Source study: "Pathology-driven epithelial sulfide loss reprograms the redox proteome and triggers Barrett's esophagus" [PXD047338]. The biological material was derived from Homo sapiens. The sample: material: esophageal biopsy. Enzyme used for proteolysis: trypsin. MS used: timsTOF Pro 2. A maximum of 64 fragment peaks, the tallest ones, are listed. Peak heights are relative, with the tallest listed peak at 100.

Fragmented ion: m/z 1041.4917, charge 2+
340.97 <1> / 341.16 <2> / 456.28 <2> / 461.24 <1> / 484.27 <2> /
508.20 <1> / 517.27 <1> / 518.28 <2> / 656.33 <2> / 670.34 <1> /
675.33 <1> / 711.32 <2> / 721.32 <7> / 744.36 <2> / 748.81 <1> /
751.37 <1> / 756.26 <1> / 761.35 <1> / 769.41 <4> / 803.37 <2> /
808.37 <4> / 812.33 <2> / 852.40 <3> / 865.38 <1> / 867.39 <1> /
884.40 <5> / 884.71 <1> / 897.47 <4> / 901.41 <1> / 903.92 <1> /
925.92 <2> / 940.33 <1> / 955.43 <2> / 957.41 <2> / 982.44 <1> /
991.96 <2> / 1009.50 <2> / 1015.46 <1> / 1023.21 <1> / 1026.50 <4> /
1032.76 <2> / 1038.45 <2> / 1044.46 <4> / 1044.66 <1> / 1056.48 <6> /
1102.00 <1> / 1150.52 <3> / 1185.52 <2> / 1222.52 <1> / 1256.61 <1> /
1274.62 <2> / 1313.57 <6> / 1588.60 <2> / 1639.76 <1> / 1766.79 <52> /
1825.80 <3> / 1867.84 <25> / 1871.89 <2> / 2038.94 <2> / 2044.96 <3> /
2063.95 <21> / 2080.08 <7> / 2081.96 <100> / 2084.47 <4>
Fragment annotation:
ion	m/z
y4	517.27
y6 +GM(ox)	721.32
y7 +S	808.37
y8 +F	955.43
y9 +T	1056.48
y10 +E	1185.52
y11 +Q	1313.57
y16	1766.79
y17 +T	1867.84
b5	484.27
b7 +GD	656.33
b8 +L	769.41
b9 +Q	897.47
b10 +E	1026.50
b12 +TF	1274.62
y7-CH4SO	744.36
y9-H2O	1038.45
y17-NH3(2+)	925.92
y18-NH3(2+)	982.44
b10-NH3	1009.50
b12-H2O	1256.61
a5	456.28
parent	2081.96
Proposed peptide: TLTPAGDLQETFSGM(ox)DQVR
Match probability: 99%
Precursor mass error: -2.3 ppm | Explained intensity: 70% | Bond coverage: 11 of 18 | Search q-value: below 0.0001 | Taxon: Homo sapiens | Stretches of unproven order: T1-L2, P4-A5, G6-D7, G14-M15, D16-R19